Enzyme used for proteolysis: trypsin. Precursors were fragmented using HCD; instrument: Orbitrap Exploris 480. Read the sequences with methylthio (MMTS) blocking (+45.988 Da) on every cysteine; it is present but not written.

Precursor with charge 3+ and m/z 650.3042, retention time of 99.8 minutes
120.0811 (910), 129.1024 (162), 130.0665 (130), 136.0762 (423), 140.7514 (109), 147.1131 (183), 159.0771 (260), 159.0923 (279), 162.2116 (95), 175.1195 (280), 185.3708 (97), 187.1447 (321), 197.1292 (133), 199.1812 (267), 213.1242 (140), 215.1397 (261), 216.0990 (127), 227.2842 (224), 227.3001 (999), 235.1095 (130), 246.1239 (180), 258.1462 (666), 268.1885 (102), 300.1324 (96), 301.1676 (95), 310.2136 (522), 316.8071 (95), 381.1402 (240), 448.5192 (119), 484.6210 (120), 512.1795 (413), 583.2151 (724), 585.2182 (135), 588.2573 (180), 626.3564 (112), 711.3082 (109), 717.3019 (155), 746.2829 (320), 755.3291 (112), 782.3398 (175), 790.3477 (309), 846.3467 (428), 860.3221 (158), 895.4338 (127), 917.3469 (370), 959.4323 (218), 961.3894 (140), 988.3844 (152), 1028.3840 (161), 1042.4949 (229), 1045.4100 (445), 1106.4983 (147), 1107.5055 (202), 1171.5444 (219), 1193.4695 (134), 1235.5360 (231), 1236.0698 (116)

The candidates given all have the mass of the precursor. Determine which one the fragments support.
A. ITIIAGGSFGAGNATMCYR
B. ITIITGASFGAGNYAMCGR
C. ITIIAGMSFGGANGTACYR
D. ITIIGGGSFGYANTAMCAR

ITIITGASFGAGNYAMCGR, labeled B.

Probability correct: 0.99
Fragment ions: 120.0811 -> imm(F); 583.2151 -> y5; 310.2136 -> b3-H2O; 1045.4100 -> y10; 136.0762 -> imm(Y); 512.1795 -> y4; 917.3469 -> y8; 187.1447 -> a2; 746.2829 -> y6; 175.1195 -> y1; 215.1397 -> b2; 159.0771 -> int TG; 381.1402 -> y3; 1028.3840 -> y10-NH3; 860.3221 -> y7; 988.3844 -> y9; 197.1292 -> b2-H2O; 235.1095 -> int SF; 216.0990 -> int GAS; 300.1324 -> int GAGN